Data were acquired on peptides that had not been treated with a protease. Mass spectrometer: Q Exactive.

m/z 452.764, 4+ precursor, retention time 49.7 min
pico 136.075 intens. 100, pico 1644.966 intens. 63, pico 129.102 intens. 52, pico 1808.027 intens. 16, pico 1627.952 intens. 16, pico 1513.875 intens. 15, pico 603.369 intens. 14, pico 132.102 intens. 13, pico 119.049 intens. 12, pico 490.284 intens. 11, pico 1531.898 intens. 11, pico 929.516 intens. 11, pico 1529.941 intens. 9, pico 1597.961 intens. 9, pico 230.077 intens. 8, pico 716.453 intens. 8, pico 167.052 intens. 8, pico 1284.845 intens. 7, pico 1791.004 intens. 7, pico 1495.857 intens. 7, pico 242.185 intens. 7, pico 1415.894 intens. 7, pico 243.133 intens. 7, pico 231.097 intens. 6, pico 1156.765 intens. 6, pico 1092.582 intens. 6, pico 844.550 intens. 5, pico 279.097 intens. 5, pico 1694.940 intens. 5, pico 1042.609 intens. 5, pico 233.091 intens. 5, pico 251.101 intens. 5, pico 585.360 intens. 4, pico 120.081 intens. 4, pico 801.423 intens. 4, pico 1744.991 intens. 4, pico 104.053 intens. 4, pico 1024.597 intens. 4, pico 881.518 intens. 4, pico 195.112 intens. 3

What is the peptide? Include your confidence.
YDNMKKALKLLKTEL - very strong

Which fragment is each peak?
Imm-M (104.053); y1 (132.102); Imm-Y (136.075); DN internal (230.077); TE internal (231.097); LK internal (242.185); y2-H2O (243.133); a2 (251.101); b2 (279.097); y4 (490.284); y5-H2O (585.360); y5 (603.369); y6 (716.453); y7 (844.550); b9 (1092.582); y10 (1156.765); y11 (1284.845); y12 (1415.894); y13 (1529.941); y14-NH3 (1627.952); y14 (1644.966); prec (1808.027)

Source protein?
Anterior gradient protein 2 homolog (Agr2, O88312), residues 161 to 175.

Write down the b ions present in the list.
b2 and b9.